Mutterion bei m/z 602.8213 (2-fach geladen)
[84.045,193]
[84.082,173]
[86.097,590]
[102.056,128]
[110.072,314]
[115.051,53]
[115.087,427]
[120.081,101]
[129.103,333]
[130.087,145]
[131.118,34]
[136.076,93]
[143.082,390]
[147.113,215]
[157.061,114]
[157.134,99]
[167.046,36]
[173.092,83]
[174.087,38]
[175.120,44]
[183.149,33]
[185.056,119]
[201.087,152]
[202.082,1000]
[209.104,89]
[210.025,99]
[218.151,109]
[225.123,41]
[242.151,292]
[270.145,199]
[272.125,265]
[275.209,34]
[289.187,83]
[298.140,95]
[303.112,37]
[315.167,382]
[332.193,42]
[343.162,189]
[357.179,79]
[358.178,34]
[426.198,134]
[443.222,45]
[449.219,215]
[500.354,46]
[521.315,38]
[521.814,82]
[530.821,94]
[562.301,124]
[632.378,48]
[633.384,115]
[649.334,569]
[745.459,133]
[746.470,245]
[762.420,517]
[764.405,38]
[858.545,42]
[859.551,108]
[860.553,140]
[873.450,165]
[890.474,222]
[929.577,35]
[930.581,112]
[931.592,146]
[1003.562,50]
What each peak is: 147.113 y1 +K, 218.151 y2 +A, 289.187 y3 +A, 449.219 y4 +C[+57.0215], 562.301 y5 +I, 649.334 y6 +S, 762.420 y7 +I, 890.474 y8 +Q, 1003.562 y9 +L, 202.082 b2 +SN, 315.167 b3 +L, 443.222 b4 +Q, 129.103 y1-H2O, 130.087 y1-NH3, 873.450 y8-NH3, 185.056 b2-NH3, 298.140 b3-NH3, 426.198 b4-NH3, 174.087 a2, 115.087 internal-AA-CO, 143.082 internal-AA, 242.151 internal-LQ, 303.112 internal-C[+57.0215]AA, 84.045 imm. Q-NH3, 84.082 imm. K-NH3, 86.097 imm. L/I
Putative IDs:
  SNLQISIC[+57.0215]AAK 0.99
Chemical formula: C50H89N15O17S | Calculated monoisotopic mass: 1203.6282 Da | Explained intensity: 64% | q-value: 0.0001 | Precursor neutral mass: 1203.628 Da

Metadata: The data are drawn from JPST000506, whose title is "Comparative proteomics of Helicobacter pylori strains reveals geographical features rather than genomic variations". The sample: organism: Helicobacter pylori. The enzyme used for digestion was trypsin.